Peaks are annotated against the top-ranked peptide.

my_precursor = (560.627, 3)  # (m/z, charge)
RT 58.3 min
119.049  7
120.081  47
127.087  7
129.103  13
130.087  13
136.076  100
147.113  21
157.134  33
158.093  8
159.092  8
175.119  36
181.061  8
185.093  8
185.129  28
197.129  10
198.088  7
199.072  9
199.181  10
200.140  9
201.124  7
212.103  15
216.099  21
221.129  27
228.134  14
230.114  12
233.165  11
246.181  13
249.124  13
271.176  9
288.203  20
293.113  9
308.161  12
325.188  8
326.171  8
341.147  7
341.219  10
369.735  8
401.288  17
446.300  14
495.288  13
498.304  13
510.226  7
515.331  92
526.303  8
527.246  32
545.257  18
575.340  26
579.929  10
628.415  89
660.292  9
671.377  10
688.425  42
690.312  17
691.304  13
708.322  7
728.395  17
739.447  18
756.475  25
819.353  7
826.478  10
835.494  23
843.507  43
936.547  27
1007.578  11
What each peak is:
175.12 → y1
288.20 → y2
401.29 → y3
515.33 → y4
628.42 → y5
756.48 → y6
843.51 → y7
230.11 → b2
545.26 → b5
708.32 → b6
158.09 → y1-NH3
271.18 → y2-NH3
498.30 → y4-NH3
739.45 → y6-NH3
826.48 → y7-NH3
212.10 → b2-H2O
325.19 → b3-H2O
326.17 → b3-NH3
527.25 → b5-H2O
690.31 → b6-H2O
819.35 → b7-H2O
198.09 → internal-SQ-H2O
200.14 → internal-IN-CO
201.12 → internal-IS
216.10 → internal-SQ
228.13 → internal-IN
293.11 → internal-YE
341.22 → internal-INL
136.08 → immonium Y
Proposed peptides:
1) QTISDYESQINLLR (99%)
Modifications: none
Cleavages seen: 10 of 13
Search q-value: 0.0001
Neutral mass: 1678.859 Da
Order not shown by the fragments: Q1-T2, I3-D5
Probable second peptide in the scan: LATFIESIVK [z=2] - y1 147.11, b2 185.13, y2 246.18, y4 446.30, y5 575.34, y6 688.43, y7 835.49, y8 936.55, y9 1007.58

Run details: Protease: trypsin. Method used for fragmentation: HCD.